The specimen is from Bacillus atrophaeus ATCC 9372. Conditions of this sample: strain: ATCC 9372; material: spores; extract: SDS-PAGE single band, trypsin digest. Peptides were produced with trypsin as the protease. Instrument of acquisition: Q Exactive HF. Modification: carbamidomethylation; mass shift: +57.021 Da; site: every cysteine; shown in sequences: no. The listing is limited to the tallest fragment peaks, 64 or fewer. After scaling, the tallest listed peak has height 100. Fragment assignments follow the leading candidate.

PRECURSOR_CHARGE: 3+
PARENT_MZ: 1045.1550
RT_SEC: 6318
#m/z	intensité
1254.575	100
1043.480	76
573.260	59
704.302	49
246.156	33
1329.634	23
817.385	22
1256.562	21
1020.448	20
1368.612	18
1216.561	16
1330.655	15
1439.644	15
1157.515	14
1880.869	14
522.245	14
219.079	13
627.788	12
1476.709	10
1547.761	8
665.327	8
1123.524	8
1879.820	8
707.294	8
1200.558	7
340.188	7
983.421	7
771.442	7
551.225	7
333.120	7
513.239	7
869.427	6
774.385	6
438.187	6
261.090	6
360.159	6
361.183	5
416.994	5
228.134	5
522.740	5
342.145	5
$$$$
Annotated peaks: 219.079 (int. SM), 228.134 (int. VQ), 246.156 (y2), 261.090 (b2), 333.120 (int. M(ox)AN), 340.188 (int. PEI), 342.145 (b3-H2O), 360.159 (b3), 361.183 (y3), 513.239 (y9-H2O++), 522.245 (y9++), 573.260 (y5), 627.788 (y11++), 665.327 (b12++), 704.302 (y6), 774.385 (b14++), 817.385 (y7), 1020.448 (b9), 1043.480 (y9), 1157.515 (y10), 1216.561 (b11), 1254.575 (y11), 1329.634 (b12), 1368.612 (y12), 1439.644 (y13), 1476.709 (b13), 1547.761 (b14)
Peptide: EMVQSMAKDPVIFAM(ox)ANPNPEIMPDDAR
How sure: 0.99
Runners-up: none close
Mods: oxidation on M15
Molecular formula: C133H213N35O44S4
Error: +1.4 ppm
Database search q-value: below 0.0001
Source protein: NADP-dependent malic enzyme (Conversion of malate into pyruvate) (BATR1942_12395, A0ABN3ZC88)
Taxon: Bacillus atrophaeus
Residues the ladder does not order: E1-M2, Q4-D9, P10-V11, P20-E21, P24-D25, A27-R28